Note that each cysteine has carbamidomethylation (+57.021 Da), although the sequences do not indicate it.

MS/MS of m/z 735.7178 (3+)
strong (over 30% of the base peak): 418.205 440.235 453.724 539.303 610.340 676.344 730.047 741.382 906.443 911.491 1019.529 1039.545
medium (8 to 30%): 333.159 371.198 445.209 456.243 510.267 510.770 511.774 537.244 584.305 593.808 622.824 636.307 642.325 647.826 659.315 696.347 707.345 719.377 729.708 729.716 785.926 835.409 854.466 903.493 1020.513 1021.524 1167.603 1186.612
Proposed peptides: {"NPSTHVAQAIFQGLMAVQHR": "firm"}
Elemental formula: C96H153N31O27S; Calculated monoisotopic mass: 2204.1273 Da; Share of listed intensity explained: 84%; Bond coverage: 14 of 19; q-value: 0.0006; From protein: Amidophosphoribosyltransferase (purF, A0ABY6I124); Species: Candidatus Lokiarchaeum; Residues the ladder does not order: N1-T4, Q18-R20
Ion assignments: 440.235 (y3) | 539.303 (y4) | 610.340 (y5) | 741.382 (y6) | 371.198 (y6++) | 854.466 (y7) | 911.491 (y8) | 456.243 (y8++) | 1039.545 (y9) | 1186.612 (y10) | 593.808 (y10++) | 903.493 (y16++) | 537.244 (b5) | 636.307 (b6) | 707.345 (b7) | 835.409 (b8) | 418.205 (b8++) | 906.443 (b9) | 453.724 (b9++) | 1019.529 (b10) | 510.267 (b10++) | 647.826 (b12++) | 676.344 (b13++) | 445.209 (b9-NH3++) | 729.716 (parent-H2O+++) | 730.047 (parent-NH3+++)

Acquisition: The biological source of the sample is Candidatus Lokiarchaeum ossiferum. Experimental condition: material: formaldehyde-crosslinked cell lysate; treatment: IgG beads (control); extract: immunoprecipitation, on-bead digest. The enzyme used for digestion was trypsin. The mass spectrometer used for acquisition was timsTOF HT.